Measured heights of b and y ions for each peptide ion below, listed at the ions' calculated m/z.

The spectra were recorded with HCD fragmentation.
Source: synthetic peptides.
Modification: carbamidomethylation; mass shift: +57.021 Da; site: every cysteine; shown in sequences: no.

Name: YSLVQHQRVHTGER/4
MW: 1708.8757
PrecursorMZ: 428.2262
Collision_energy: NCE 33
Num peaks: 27
175.119 17 y1+
231.619 1 y4++
251.103 8 b2+
300.148 3 y5++
304.162 1 y2+
349.683 1 y6++
361.183 8 y3+
364.187 1 b3+
371.205 2 b9+++
373.864 11 y9+++
416.550 5 y10+++
416.891 2 b10+++
427.733 14 y7++
449.573 29 y11+++
450.574 1 b11+++
462.231 18 y4+
487.267 18 y12+++
491.762 37 y8++
516.278 30 y13+++
560.292 85 y9++
599.290 10 y5+
624.321 100 y10++
624.833 58 b10++
673.855 91 y11++
675.357 3 b11++
698.358 5 y6+
730.397 3 y12++

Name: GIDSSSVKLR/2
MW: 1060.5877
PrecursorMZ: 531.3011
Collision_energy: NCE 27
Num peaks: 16
171.113 30 b2+
175.119 12 y1+
286.140 17 b3+
288.203 7 y2+
345.219 5 y6++
373.172 6 b4+
388.735 39 y7++
416.298 11 y3+
446.248 72 y8++
502.790 9 y9++
515.366 10 y4+
602.398 27 y5+
689.430 27 y6+
776.462 33 y7+
887.483 5 b9+
891.489 100 y8+

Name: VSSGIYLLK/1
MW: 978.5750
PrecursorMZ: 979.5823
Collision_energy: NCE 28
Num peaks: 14
147.113 10 y1+
187.108 3 b2+
260.197 22 y2+
331.161 18 b4+
373.281 62 y3+
444.245 42 b5+
536.344 100 y4+
607.309 73 b6+
649.428 10 y5+
706.450 21 y6+
720.393 89 b7+
793.482 34 y7+
833.477 44 b8+
880.514 18 y8+

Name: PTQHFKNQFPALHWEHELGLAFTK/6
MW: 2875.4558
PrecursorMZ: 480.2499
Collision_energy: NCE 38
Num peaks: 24
147.113 71 y1+
198.118 5 y3++
199.108 15 b2+
232.616 4 b4++
248.160 100 y2+
327.166 12 b3+
370.198 8 b6++
395.229 66 y3+
427.219 20 b7++
464.225 27 b4+
466.266 58 y4+
491.249 15 b8++
551.291 12 y14+++
564.783 15 b9++
611.294 18 b5+
621.309 10 b15+++
636.372 50 y6+
665.843 6 y11++
666.996 9 b16+++
734.373 37 y12++
739.389 8 b6+
749.456 15 y7+
773.899 9 b13++
1128.558 7 b9+

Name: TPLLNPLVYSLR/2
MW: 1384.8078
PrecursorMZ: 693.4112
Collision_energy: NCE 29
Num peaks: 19
175.119 11 y1+
199.108 19 b2+
288.203 2 y2+
312.192 54 b3+
375.235 4 y3+
424.255 8 y7++
425.276 30 b4+
481.277 4 y8++
538.298 14 y4+
539.319 32 b5+
636.372 1 b6+
637.367 7 y5+
642.887 30 y11++
750.451 4 y6+
847.504 100 y7+
848.524 33 b8+
961.547 64 y8+
1074.631 27 y9+
1187.715 13 y10+

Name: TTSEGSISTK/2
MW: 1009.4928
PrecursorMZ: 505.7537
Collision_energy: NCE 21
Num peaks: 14
147.113 1 y1+
203.103 53 b2+
248.160 2 y2+
290.135 2 b3+
335.193 6 y3+
404.706 8 y8++
419.177 9 b4+
448.277 2 y4+
455.230 10 y9++
535.309 3 y5+
592.330 33 y6+
721.373 15 y7+
808.405 100 y8+
909.452 5 y9+

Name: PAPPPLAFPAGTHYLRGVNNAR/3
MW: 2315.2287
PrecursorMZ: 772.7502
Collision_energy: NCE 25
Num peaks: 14
169.097 47 b2+
175.119 9 y1+
266.150 19 b3+
363.203 12 b4+
644.377 5 b7+
679.358 8 y12++
763.403 47 y14++
836.937 31 y15++
872.456 22 y16++
928.998 7 y17++
977.524 100 y18++
979.026 11 b19++
1026.050 86 y19++
1074.577 22 y20++

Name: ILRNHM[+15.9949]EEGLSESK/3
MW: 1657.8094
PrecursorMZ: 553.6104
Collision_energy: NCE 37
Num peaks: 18
147.113 63 y1+
227.175 6 b2+
234.145 100 y2+
317.693 57 b5++
363.187 5 y3+
383.277 6 b3+
391.211 28 b6++
450.219 29 y4+
455.732 8 b7++
497.319 26 b4+
520.253 23 b8++
548.764 58 b9++
605.306 7 b10++
620.325 27 y6+
634.378 72 b5+
749.368 20 y7+
878.410 18 y8+
1096.520 5 b9+

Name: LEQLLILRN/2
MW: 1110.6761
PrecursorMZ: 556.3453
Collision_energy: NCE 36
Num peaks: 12
133.061 2 y1+
243.134 38 b2+
289.162 16 y2+
371.193 44 b3+
402.246 48 y3+
484.277 10 b4+
515.330 68 y4+
597.361 4 b5+
628.414 100 y5+
741.498 69 y6+
869.557 70 y7+
998.599 17 y8+

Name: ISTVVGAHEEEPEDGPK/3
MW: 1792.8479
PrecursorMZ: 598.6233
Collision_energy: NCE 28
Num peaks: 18
147.113 6 y1+
201.123 38 b2+
244.166 3 y2+
301.187 21 y3+
583.752 13 y10++
619.270 4 y11++
642.309 12 y6+
647.781 39 y12++
697.315 83 y13++
746.849 42 y14++
747.341 33 b14++
771.352 7 y7+
797.373 100 y15++
824.378 6 b16++
840.889 100 y16++
900.395 5 y8+
1029.437 6 y9+
1294.555 5 y12+

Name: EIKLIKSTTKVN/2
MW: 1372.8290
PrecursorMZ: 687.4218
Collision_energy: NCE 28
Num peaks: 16
133.061 24 y1+
232.129 15 y2+
243.134 10 b2+
360.224 10 y3+
371.229 13 b3+
461.272 8 y4+
484.313 30 b4+
566.358 37 y10++
571.861 33 b10++
597.397 13 b5+
621.395 100 b11++
622.900 16 y11++
649.352 20 y6+
777.446 30 y7+
890.531 23 y8+
1003.615 10 y9+

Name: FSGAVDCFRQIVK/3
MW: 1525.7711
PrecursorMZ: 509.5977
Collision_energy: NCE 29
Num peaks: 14
147.113 15 y1+
235.108 19 b2+
244.166 1 y4++
246.181 6 y2+
292.129 2 b3+
363.166 2 b4+
475.766 7 y7++
533.279 8 y8++
582.813 15 y9++
618.332 9 y10++
646.843 100 y11++
690.359 91 y12++
950.524 2 y7+
1065.551 2 y8+